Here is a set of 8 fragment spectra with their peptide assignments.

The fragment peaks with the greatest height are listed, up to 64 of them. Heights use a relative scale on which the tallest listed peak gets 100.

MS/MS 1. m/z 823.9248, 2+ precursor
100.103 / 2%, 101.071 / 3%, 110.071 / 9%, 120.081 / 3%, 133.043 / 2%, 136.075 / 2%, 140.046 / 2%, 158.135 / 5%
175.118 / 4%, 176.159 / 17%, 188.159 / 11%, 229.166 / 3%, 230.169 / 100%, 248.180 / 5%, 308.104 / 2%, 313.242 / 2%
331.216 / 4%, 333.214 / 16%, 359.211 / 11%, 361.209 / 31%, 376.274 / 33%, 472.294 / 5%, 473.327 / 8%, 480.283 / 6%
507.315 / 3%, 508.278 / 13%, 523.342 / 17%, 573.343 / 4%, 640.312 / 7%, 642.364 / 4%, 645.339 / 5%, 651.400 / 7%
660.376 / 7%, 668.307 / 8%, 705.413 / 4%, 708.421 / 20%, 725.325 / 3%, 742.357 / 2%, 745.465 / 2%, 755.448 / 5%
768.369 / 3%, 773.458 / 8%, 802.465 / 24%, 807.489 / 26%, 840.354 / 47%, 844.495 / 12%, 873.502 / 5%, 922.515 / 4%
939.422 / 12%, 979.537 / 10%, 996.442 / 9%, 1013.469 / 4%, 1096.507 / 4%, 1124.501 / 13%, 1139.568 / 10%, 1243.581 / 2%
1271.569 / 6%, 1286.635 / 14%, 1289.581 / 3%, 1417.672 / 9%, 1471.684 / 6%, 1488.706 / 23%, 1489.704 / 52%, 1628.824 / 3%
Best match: (tmt)-MFC(cam)GDVGQFK(tmt)
Chance of being right: 0.99
Matched peaks:
100.103 / 2% <?>, 101.071 / 3% <Imm-Q>, 110.071 / 9% <?>, 120.081 / 3% <Imm-F>, 133.043 / 2% <Imm-C(cam)>, 136.075 / 2% <?>, 140.046 / 2% <?>, 158.135 / 5% <?>
175.118 / 4% <?>, 176.159 / 17% <?>, 188.159 / 11% <?>, 229.166 / 3% <?>, 230.169 / 100% <intact tag>, 248.180 / 5% <?>, 308.104 / 2% <int FC(cam)>, 313.242 / 2% <?>
331.216 / 4% <?>, 333.214 / 16% <a(1)>, 359.211 / 11% <?>, 361.209 / 31% <b(1)>, 376.274 / 33% <y(1)>, 472.294 / 5% <?>, 473.327 / 8% <?>, 480.283 / 6% <a(2)>
507.315 / 3% <?>, 508.278 / 13% <b(2)>, 523.342 / 17% <y(2)>, 573.343 / 4% <?>, 640.312 / 7% <a(3)>, 642.364 / 4% <?>, 645.339 / 5% <?>, 651.400 / 7% <y(3)>
660.376 / 7% <?>, 668.307 / 8% <b(3)>, 705.413 / 4% <?>, 708.421 / 20% <y(4)>, 725.325 / 3% <b(4)>, 742.357 / 2% <?>, 745.465 / 2% <?>, 755.448 / 5% <?>
768.369 / 3% <?>, 773.458 / 8% <?>, 802.465 / 24% <?>, 807.489 / 26% <y(5)>, 840.354 / 47% <b(5)>, 844.495 / 12% <?>, 873.502 / 5% <?>, 922.515 / 4% <y(6)>
939.422 / 12% <b(6)>, 979.537 / 10% <y(7)>, 996.442 / 9% <b(7)>, 1013.469 / 4% <?>, 1096.507 / 4% <a(8)>, 1124.501 / 13% <b(8)>, 1139.568 / 10% <y(8)>, 1243.581 / 2% <a(9)>
1271.569 / 6% <b(9)>, 1286.635 / 14% <y(9)>, 1289.581 / 3% <?>, 1417.672 / 9% <?>, 1471.684 / 6% <?>, 1488.706 / 23% <?>, 1489.704 / 52% <?>, 1628.824 / 3% <?>

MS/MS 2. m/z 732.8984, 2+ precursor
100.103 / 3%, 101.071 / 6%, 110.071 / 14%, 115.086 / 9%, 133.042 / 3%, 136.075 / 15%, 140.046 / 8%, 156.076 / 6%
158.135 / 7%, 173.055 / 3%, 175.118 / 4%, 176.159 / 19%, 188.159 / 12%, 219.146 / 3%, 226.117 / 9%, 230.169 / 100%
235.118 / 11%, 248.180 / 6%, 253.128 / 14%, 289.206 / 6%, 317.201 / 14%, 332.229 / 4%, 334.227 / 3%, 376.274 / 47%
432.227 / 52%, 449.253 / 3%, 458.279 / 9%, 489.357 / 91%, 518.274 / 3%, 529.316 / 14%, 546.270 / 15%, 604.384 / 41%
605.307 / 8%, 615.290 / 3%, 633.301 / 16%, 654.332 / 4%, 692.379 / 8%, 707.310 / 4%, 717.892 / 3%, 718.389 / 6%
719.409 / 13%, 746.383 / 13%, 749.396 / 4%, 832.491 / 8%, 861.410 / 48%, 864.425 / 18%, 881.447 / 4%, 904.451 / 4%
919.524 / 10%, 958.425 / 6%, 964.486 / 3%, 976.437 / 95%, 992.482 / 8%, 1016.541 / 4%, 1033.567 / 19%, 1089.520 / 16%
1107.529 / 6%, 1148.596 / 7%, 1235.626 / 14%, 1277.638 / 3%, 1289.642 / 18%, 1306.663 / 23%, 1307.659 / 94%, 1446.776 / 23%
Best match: (tmt)-SDNSLDDIK(tmt)
Chance of being right: 0.99
Matched peaks:
100.103 / 3% <?>, 101.071 / 6% <?>, 110.071 / 14% <?>, 115.086 / 9% <?>, 133.042 / 3% <?>, 136.075 / 15% <?>, 140.046 / 8% <?>, 156.076 / 6% <?>
158.135 / 7% <?>, 173.055 / 3% <?>, 175.118 / 4% <?>, 176.159 / 19% <?>, 188.159 / 12% <?>, 219.146 / 3% <?>, 226.117 / 9% <?>, 230.169 / 100% <intact tag>
235.118 / 11% <?>, 248.180 / 6% <?>, 253.128 / 14% <?>, 289.206 / 6% <a(1)>, 317.201 / 14% <b(1)>, 332.229 / 4% <?>, 334.227 / 3% <?>, 376.274 / 47% <y(1)>
432.227 / 52% <b(2)>, 449.253 / 3% <?>, 458.279 / 9% <?>, 489.357 / 91% <y(2)>, 518.274 / 3% <a(3)>, 529.316 / 14% <?>, 546.270 / 15% <b(3)>, 604.384 / 41% <y(3)>
605.307 / 8% <a(4)>, 615.290 / 3% <b(4)-H2O>, 633.301 / 16% <b(4)>, 654.332 / 4% <?>, 692.379 / 8% <?>, 707.310 / 4% <?>, 717.892 / 3% <?>, 718.389 / 6% <a(5)>
719.409 / 13% <y(4)>, 746.383 / 13% <b(5)>, 749.396 / 4% <?>, 832.491 / 8% <y(5)>, 861.410 / 48% <b(6)>, 864.425 / 18% <?>, 881.447 / 4% <?>, 904.451 / 4% <?>
919.524 / 10% <y(6)>, 958.425 / 6% <b(7)-H2O>, 964.486 / 3% <?>, 976.437 / 95% <b(7)>, 992.482 / 8% <?>, 1016.541 / 4% <y(7)-NH3>, 1033.567 / 19% <y(7)>, 1089.520 / 16% <b(8)>
1107.529 / 6% <?>, 1148.596 / 7% <y(8)>, 1235.626 / 14% <?>, 1277.638 / 3% <?>, 1289.642 / 18% <?>, 1306.663 / 23% <?>, 1307.659 / 94% <?>, 1446.776 / 23% <?>

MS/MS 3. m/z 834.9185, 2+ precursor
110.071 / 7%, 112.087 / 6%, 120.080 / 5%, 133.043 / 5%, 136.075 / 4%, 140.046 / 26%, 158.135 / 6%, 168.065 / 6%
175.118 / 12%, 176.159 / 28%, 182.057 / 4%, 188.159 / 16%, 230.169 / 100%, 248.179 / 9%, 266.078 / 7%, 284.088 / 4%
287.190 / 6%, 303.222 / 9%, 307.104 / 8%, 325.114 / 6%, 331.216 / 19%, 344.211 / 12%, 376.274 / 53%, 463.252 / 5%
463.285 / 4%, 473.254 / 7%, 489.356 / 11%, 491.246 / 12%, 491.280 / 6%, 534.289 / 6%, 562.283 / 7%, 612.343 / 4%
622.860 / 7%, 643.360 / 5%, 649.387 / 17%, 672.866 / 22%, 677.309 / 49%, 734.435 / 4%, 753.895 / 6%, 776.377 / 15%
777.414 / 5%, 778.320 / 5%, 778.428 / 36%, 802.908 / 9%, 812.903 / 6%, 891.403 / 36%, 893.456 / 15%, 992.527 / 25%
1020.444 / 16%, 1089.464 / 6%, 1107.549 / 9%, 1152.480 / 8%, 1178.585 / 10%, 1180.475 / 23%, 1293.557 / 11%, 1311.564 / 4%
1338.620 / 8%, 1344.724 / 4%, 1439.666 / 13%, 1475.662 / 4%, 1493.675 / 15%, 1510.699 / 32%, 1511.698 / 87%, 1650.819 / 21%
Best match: (tmt)-TC(cam)ADVDEC(cam)IK(tmt)
Chance of being right: 0.99
Matched peaks:
110.071 / 7% <?>, 112.087 / 6% <?>, 120.080 / 5% <?>, 133.043 / 5% <Imm-C(cam)>, 136.075 / 4% <?>, 140.046 / 26% <?>, 158.135 / 6% <?>, 168.065 / 6% <?>
175.118 / 12% <?>, 176.159 / 28% <?>, 182.057 / 4% <?>, 188.159 / 16% <?>, 230.169 / 100% <intact tag>, 248.179 / 9% <?>, 266.078 / 7% <?>, 284.088 / 4% <?>
287.190 / 6% <?>, 303.222 / 9% <a(1)>, 307.104 / 8% <?>, 325.114 / 6% <?>, 331.216 / 19% <b(1)>, 344.211 / 12% <?>, 376.274 / 53% <y(1)>, 463.252 / 5% <a(2)>
463.285 / 4% <?>, 473.254 / 7% <?>, 489.356 / 11% <y(2)>, 491.246 / 12% <b(2)>, 491.280 / 6% <?>, 534.289 / 6% <a(3)>, 562.283 / 7% <b(3)>, 612.343 / 4% <?>
622.860 / 7% <?>, 643.360 / 5% <?>, 649.387 / 17% <y(3)>, 672.866 / 22% <?>, 677.309 / 49% <b(4)>, 734.435 / 4% <?>, 753.895 / 6% <?>, 776.377 / 15% <b(5)>
777.414 / 5% <?>, 778.320 / 5% <?>, 778.428 / 36% <y(4)>, 802.908 / 9% <?>, 812.903 / 6% <?>, 891.403 / 36% <b(6)>, 893.456 / 15% <y(5)>, 992.527 / 25% <y(6)>
1020.444 / 16% <b(7)>, 1089.464 / 6% <?>, 1107.549 / 9% <y(7)>, 1152.480 / 8% <a(8)>, 1178.585 / 10% <y(8)>, 1180.475 / 23% <b(8)>, 1293.557 / 11% <b(9)>, 1311.564 / 4% <?>
1338.620 / 8% <y(9)>, 1344.724 / 4% <?>, 1439.666 / 13% <?>, 1475.662 / 4% <?>, 1493.675 / 15% <?>, 1510.699 / 32% <?>, 1511.698 / 87% <?>, 1650.819 / 21% <?>

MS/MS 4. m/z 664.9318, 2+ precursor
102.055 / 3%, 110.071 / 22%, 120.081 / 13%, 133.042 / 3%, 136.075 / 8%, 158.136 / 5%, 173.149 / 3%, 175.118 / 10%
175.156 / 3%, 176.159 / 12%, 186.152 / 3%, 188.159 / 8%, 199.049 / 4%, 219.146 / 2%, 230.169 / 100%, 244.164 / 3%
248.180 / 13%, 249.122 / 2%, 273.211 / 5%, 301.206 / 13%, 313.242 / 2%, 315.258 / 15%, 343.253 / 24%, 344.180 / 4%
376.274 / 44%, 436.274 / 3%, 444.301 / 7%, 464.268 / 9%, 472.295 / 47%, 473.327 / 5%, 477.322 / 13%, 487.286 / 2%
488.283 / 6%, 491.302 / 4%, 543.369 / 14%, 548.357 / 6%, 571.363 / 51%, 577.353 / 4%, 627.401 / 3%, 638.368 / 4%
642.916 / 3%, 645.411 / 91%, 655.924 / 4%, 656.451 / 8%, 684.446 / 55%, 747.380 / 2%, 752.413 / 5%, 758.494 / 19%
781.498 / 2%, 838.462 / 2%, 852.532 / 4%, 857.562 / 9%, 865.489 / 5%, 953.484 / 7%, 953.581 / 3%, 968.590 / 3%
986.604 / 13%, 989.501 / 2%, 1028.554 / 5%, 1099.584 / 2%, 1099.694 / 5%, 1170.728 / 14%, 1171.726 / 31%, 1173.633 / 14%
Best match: (tmt)-LEVLPATK(tmt)
Chance of being right: 0.99
Matched peaks:
102.055 / 3% <Imm-E>, 110.071 / 22% <?>, 120.081 / 13% <?>, 133.042 / 3% <?>, 136.075 / 8% <?>, 158.136 / 5% <?>, 173.149 / 3% <?>, 175.118 / 10% <?>
175.156 / 3% <?>, 176.159 / 12% <?>, 186.152 / 3% <?>, 188.159 / 8% <?>, 199.049 / 4% <?>, 219.146 / 2% <?>, 230.169 / 100% <intact tag>, 244.164 / 3% <?>
248.180 / 13% <?>, 249.122 / 2% <?>, 273.211 / 5% <?>, 301.206 / 13% <?>, 313.242 / 2% <?>, 315.258 / 15% <a(1)>, 343.253 / 24% <b(1)>, 344.180 / 4% <?>
376.274 / 44% <y(1)>, 436.274 / 3% <?>, 444.301 / 7% <a(2)>, 464.268 / 9% <?>, 472.295 / 47% <b(2)>, 473.327 / 5% <?>, 477.322 / 13% <y(2)>, 487.286 / 2% <?>
488.283 / 6% <?>, 491.302 / 4% <?>, 543.369 / 14% <a(3)>, 548.357 / 6% <y(3)>, 571.363 / 51% <b(3)>, 577.353 / 4% <?>, 627.401 / 3% <y(4)-H2O>, 638.368 / 4% <?>
642.916 / 3% <?>, 645.411 / 91% <y(4)>, 655.924 / 4% <prec-H2O++>, 656.451 / 8% <a(4)>, 684.446 / 55% <b(4)>, 747.380 / 2% <?>, 752.413 / 5% <?>, 758.494 / 19% <y(5)>
781.498 / 2% <b(5)>, 838.462 / 2% <?>, 852.532 / 4% <b(6)>, 857.562 / 9% <y(6)>, 865.489 / 5% <?>, 953.484 / 7% <?>, 953.581 / 3% <b(7)>, 968.590 / 3% <y(7)-H2O>
986.604 / 13% <y(7)>, 989.501 / 2% <?>, 1028.554 / 5% <?>, 1099.584 / 2% <?>, 1099.694 / 5% <?>, 1170.728 / 14% <?>, 1171.726 / 31% <?>, 1173.633 / 14% <?>

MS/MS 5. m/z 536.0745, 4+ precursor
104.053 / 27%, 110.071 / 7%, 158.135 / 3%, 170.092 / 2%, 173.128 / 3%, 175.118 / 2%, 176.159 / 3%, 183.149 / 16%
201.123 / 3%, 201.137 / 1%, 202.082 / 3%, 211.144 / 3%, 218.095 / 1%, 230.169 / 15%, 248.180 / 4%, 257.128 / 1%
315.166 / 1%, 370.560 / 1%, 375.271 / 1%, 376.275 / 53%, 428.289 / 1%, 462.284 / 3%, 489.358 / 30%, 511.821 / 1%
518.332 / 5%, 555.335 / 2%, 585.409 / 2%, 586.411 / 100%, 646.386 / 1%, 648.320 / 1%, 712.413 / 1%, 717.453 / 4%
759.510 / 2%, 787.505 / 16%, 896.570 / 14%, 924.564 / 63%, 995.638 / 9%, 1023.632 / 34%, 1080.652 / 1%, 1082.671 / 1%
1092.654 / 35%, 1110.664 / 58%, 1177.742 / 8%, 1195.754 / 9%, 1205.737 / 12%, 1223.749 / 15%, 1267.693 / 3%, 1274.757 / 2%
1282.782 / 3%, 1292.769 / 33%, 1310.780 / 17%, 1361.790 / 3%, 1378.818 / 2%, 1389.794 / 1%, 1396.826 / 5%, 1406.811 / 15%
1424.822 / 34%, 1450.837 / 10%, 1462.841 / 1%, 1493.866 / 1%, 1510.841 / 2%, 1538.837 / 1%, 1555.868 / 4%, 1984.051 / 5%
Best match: (tmt)-K(tmt)AEHVSLSNMPIK(tmt)
Chance of being right: 0.99
Matched peaks:
104.053 / 27% <Imm-M>, 110.071 / 7% <Imm-H>, 158.135 / 3% <?>, 170.092 / 2% <?>, 173.128 / 3% <int SL-CO>, 175.118 / 2% <?>, 176.159 / 3% <?>, 183.149 / 16% <int PI-CO>
201.123 / 3% <int SL>, 201.137 / 1% <?>, 202.082 / 3% <int SN>, 211.144 / 3% <int PI>, 218.095 / 1% <?>, 230.169 / 15% <intact tag>, 248.180 / 4% <?>, 257.128 / 1% <?>
315.166 / 1% <int LSN>, 370.560 / 1% <?>, 375.271 / 1% <?>, 376.275 / 53% <y(1)>, 428.289 / 1% <?>, 462.284 / 3% <?>, 489.358 / 30% <y(2)>, 511.821 / 1% <?>
518.332 / 5% <?>, 555.335 / 2% <?>, 585.409 / 2% <?>, 586.411 / 100% <y(3)>, 646.386 / 1% <?>, 648.320 / 1% <?>, 712.413 / 1% <?>, 717.453 / 4% <y(4)>
759.510 / 2% <a(3)>, 787.505 / 16% <b(3)>, 896.570 / 14% <a(4)>, 924.564 / 63% <b(4)>, 995.638 / 9% <a(5)>, 1023.632 / 34% <b(5)>, 1080.652 / 1% <?>, 1082.671 / 1% <a(6)>
1092.654 / 35% <b(6)-H2O>, 1110.664 / 58% <b(6)>, 1177.742 / 8% <?>, 1195.754 / 9% <a(7)>, 1205.737 / 12% <b(7)-H2O>, 1223.749 / 15% <b(7)>, 1267.693 / 3% <?>, 1274.757 / 2% <?>
1282.782 / 3% <a(8)>, 1292.769 / 33% <b(8)-H2O>, 1310.780 / 17% <b(8)>, 1361.790 / 3% <?>, 1378.818 / 2% <?>, 1389.794 / 1% <?>, 1396.826 / 5% <a(9)>, 1406.811 / 15% <b(9)-H2O>
1424.822 / 34% <b(9)>, 1450.837 / 10% <?>, 1462.841 / 1% <?>, 1493.866 / 1% <?>, 1510.841 / 2% <?>, 1538.837 / 1% <b(10)-NH3>, 1555.868 / 4% <b(10)>, 1984.051 / 5% <?>

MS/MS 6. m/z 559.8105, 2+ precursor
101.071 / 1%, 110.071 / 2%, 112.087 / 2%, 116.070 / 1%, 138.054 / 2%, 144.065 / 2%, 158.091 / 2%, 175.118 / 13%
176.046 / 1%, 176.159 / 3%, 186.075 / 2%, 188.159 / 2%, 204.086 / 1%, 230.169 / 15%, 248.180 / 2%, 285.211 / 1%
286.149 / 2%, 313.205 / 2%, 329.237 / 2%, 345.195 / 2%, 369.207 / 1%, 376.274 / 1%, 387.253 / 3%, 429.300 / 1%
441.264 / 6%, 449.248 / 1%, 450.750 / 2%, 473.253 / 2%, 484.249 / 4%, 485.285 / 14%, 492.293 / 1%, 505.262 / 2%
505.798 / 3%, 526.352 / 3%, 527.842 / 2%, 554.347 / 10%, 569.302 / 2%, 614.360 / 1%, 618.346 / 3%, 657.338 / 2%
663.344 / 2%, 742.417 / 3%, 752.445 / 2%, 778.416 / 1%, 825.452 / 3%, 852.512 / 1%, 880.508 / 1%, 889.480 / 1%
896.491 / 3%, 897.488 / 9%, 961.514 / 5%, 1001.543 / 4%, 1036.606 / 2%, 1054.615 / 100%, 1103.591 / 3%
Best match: (tmt)-M(ox)QIPTQR
Chance of being right: 0.90
Matched peaks:
101.071 / 1% <Imm-Q>, 110.071 / 2% <?>, 112.087 / 2% <Imm-R-NH3>, 116.070 / 1% <?>, 138.054 / 2% <?>, 144.065 / 2% <?>, 158.091 / 2% <y(1)-NH3>, 175.118 / 13% <y(1)>
176.046 / 1% <?>, 176.159 / 3% <?>, 186.075 / 2% <?>, 188.159 / 2% <?>, 204.086 / 1% <?>, 230.169 / 15% <intact tag>, 248.180 / 2% <?>, 285.211 / 1% <?>
286.149 / 2% <y(2)-NH3>, 313.205 / 2% <?>, 329.237 / 2% <?>, 345.195 / 2% <?>, 369.207 / 1% <?>, 376.274 / 1% <?>, 387.253 / 3% <?>, 429.300 / 1% <?>
441.264 / 6% <b(2)-CH4SO>, 449.248 / 1% <?>, 450.750 / 2% <?>, 473.253 / 2% <?>, 484.249 / 4% <y(4)-NH3>, 485.285 / 14% <?>, 492.293 / 1% <?>, 505.262 / 2% <b(2)>
505.798 / 3% <?>, 526.352 / 3% <?>, 527.842 / 2% <?>, 554.347 / 10% <b(3)-CH4SO>, 569.302 / 2% <?>, 614.360 / 1% <y(5)>, 618.346 / 3% <b(3)>, 657.338 / 2% <?>
663.344 / 2% <?>, 742.417 / 3% <y(6)>, 752.445 / 2% <b(5)-CH4SO>, 778.416 / 1% <?>, 825.452 / 3% <?>, 852.512 / 1% <?>, 880.508 / 1% <b(6)-CH4SO>, 889.480 / 1% <?>
896.491 / 3% <?>, 897.488 / 9% <?>, 961.514 / 5% <?>, 1001.543 / 4% <?>, 1036.606 / 2% <?>, 1054.615 / 100% <?>, 1103.591 / 3% <?>

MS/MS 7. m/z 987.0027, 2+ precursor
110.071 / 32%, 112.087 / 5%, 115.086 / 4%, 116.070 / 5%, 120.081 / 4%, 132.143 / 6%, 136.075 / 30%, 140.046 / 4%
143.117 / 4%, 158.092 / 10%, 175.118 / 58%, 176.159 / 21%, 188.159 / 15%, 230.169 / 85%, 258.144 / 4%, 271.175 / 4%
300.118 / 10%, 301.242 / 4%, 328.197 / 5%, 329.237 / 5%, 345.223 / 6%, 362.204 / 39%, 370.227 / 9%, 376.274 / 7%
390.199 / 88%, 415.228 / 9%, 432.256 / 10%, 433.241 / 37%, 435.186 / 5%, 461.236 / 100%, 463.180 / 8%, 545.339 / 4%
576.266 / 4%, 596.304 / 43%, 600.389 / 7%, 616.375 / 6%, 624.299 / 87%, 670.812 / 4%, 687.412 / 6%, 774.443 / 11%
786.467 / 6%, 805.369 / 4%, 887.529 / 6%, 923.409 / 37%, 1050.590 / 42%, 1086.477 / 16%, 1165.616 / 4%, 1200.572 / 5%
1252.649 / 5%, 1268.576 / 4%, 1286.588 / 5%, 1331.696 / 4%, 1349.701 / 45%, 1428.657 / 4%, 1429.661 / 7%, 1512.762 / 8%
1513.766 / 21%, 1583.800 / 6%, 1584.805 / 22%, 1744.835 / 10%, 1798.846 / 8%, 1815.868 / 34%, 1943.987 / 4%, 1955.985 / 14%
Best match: (tmt)-C(cam)AYPSDYISAAISGIR
Chance of being right: 0.99
Matched peaks:
110.071 / 32% <?>, 112.087 / 5% <Imm-R-NH3>, 115.086 / 4% <?>, 116.070 / 5% <?>, 120.081 / 4% <?>, 132.143 / 6% <?>, 136.075 / 30% <Imm-Y>, 140.046 / 4% <?>
143.117 / 4% <?>, 158.092 / 10% <y(1)-NH3>, 175.118 / 58% <y(1)>, 176.159 / 21% <?>, 188.159 / 15% <?>, 230.169 / 85% <intact tag>, 258.144 / 4% <int ISG>, 271.175 / 4% <y(2)-NH3>
300.118 / 10% <int PSD>, 301.242 / 4% <?>, 328.197 / 5% <y(3)-NH3>, 329.237 / 5% <?>, 345.223 / 6% <y(3)>, 362.204 / 39% <a(1)>, 370.227 / 9% <?>, 376.274 / 7% <?>
390.199 / 88% <b(1)>, 415.228 / 9% <y(4)-NH3>, 432.256 / 10% <y(4)>, 433.241 / 37% <a(2)>, 435.186 / 5% <?>, 461.236 / 100% <b(2)>, 463.180 / 8% <int YPSD>, 545.339 / 4% <y(5)>
576.266 / 4% <int PSDYI>, 596.304 / 43% <a(3)>, 600.389 / 7% <?>, 616.375 / 6% <y(6)>, 624.299 / 87% <b(3)>, 670.812 / 4% <?>, 687.412 / 6% <y(7)>, 774.443 / 11% <y(8)>
786.467 / 6% <?>, 805.369 / 4% <?>, 887.529 / 6% <y(9)>, 923.409 / 37% <b(6)>, 1050.590 / 42% <y(10)>, 1086.477 / 16% <b(7)>, 1165.616 / 4% <y(11)>, 1200.572 / 5% <?>
1252.649 / 5% <y(12)>, 1268.576 / 4% <b(9)-H2O>, 1286.588 / 5% <b(9)>, 1331.696 / 4% <y(13)-H2O>, 1349.701 / 45% <y(13)>, 1428.657 / 4% <b(11)>, 1429.661 / 7% <b(11) isotope>, 1512.762 / 8% <y(14)>
1513.766 / 21% <?>, 1583.800 / 6% <y(15)>, 1584.805 / 22% <?>, 1744.835 / 10% <?>, 1798.846 / 8% <?>, 1815.868 / 34% <?>, 1943.987 / 4% <?>, 1955.985 / 14% <?>

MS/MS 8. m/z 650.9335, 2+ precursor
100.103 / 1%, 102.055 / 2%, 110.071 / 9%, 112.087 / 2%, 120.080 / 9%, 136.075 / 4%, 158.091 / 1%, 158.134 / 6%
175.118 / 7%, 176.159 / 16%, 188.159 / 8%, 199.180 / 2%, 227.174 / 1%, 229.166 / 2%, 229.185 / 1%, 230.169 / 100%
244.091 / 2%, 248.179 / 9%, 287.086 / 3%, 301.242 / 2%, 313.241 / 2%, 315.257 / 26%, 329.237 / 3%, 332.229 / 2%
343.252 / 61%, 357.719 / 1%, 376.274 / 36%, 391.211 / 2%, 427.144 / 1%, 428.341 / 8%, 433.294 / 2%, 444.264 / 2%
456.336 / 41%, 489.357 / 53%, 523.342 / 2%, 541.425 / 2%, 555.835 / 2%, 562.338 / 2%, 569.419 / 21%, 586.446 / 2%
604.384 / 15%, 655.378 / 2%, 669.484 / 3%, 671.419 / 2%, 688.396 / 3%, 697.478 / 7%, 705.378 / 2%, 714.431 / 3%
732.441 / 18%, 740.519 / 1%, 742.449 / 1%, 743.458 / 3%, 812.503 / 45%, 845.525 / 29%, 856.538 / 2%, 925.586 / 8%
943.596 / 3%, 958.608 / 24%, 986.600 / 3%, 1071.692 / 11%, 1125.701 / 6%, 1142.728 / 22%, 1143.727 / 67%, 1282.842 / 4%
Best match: (tmt)-LILQDIK(tmt)
Chance of being right: 0.99
Matched peaks:
100.103 / 1% <?>, 102.055 / 2% <?>, 110.071 / 9% <?>, 112.087 / 2% <?>, 120.080 / 9% <?>, 136.075 / 4% <?>, 158.091 / 1% <?>, 158.134 / 6% <?>
175.118 / 7% <?>, 176.159 / 16% <?>, 188.159 / 8% <?>, 199.180 / 2% <int IL-CO>, 227.174 / 1% <int IL>, 229.166 / 2% <?>, 229.185 / 1% <?>, 230.169 / 100% <intact tag>
244.091 / 2% <int QD>, 248.179 / 9% <?>, 287.086 / 3% <?>, 301.242 / 2% <?>, 313.241 / 2% <?>, 315.257 / 26% <a(1)>, 329.237 / 3% <?>, 332.229 / 2% <?>
343.252 / 61% <b(1)>, 357.719 / 1% <y(4)-H2O++>, 376.274 / 36% <y(1)>, 391.211 / 2% <?>, 427.144 / 1% <?>, 428.341 / 8% <a(2)>, 433.294 / 2% <?>, 444.264 / 2% <?>
456.336 / 41% <b(2)>, 489.357 / 53% <y(2)>, 523.342 / 2% <?>, 541.425 / 2% <a(3)>, 555.835 / 2% <?>, 562.338 / 2% <?>, 569.419 / 21% <b(3)>, 586.446 / 2% <?>
604.384 / 15% <y(3)>, 655.378 / 2% <?>, 669.484 / 3% <a(4)>, 671.419 / 2% <?>, 688.396 / 3% <?>, 697.478 / 7% <b(4)>, 705.378 / 2% <?>, 714.431 / 3% <y(4)-H2O>
732.441 / 18% <y(4)>, 740.519 / 1% <?>, 742.449 / 1% <?>, 743.458 / 3% <?>, 812.503 / 45% <b(5)>, 845.525 / 29% <y(5)>, 856.538 / 2% <?>, 925.586 / 8% <b(6)>
943.596 / 3% <?>, 958.608 / 24% <y(6)>, 986.600 / 3% <?>, 1071.692 / 11% <?>, 1125.701 / 6% <?>, 1142.728 / 22% <?>, 1143.727 / 67% <?>, 1282.842 / 4% <?>

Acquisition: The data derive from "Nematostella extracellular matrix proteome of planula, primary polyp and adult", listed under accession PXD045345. The analysed material came from Nematostella vectensis. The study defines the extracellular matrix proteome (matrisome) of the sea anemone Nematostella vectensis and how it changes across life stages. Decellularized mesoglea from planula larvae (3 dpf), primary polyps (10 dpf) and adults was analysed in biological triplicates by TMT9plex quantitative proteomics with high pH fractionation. Proteins were subjected to digestion with trypsin. The measurements were made on Q Exactive.